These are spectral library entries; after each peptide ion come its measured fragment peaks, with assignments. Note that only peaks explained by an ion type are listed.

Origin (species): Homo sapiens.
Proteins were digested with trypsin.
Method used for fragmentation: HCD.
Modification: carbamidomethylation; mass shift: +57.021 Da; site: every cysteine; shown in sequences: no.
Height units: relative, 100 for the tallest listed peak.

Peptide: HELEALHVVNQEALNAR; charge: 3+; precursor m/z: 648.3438
    110.07 | 90% immonium H
    175.12 | 17% y1
    249.10 | 9% b2-H2O
    267.11 | 32% b2
    342.18 | 14% int. VNQ
    415.71 | 100% b7²⁺
    473.28 | 11% y4
    544.33 | 18% y5
    580.27 | 12% b5
    673.37 | 32% y6
    693.36 | 94% b6
    801.43 | 14% y7
    915.47 | 54% y8
    1014.54 | 76% y9
    1113.59 | 14% y10
Match probability: 99%

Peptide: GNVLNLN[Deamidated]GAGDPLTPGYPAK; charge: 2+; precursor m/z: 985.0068
    129.10 | 10% y1-H2O
    130.09 | 4% y1-NH3
    136.08 | 5% immonium Y
    147.11 | 11% y1
    155.05 | 4% b2-NH3
    169.10 | 4% int. PA
    172.07 | 39% b2
    183.15 | 3% int. PL-CO
    187.14 | 3% int. LT-CO
    200.14 | 7% y2-H2O
    211.14 | 4% int. PL
    214.12 | 3% int. NV
    215.14 | 2% int. LT
    218.15 | 3% y2
    228.13 | 11% int. LN
    243.15 | 9% a3
    271.14 | 44% b3
    294.18 | 7% int. PLT-H2O
    297.19 | 4% y3-H2O
    312.19 | 5% int. PLT
    315.20 | 50% y3
    318.14 | 4% int. PGY
    327.20 | 7% int. NVL
    341.22 | 3% int. LNL
    367.20 | 6% b4-NH3
    384.22 | 8% b4
    478.26 | 9% y4
    480.26 | 4% b5-H2O
    481.24 | 16% b5-NH3
    486.23 | 3% int. PGYPA
    498.27 | 5% b5
    535.29 | 3% y5
    594.33 | 5% b6-NH3
    611.35 | 6% b6
    629.33 | 6% int. PLTPGY
    632.34 | 100% y6
    715.37 | 3% y7-H2O
    733.39 | 18% y7
    925.51 | 3% y9-H2O
    943.52 | 36% y9
    1115.57 | 9% y11
    1243.63 | 14% y13
    1358.65 | 21% y14
    1471.73 | 3% y15
Match probability: 99%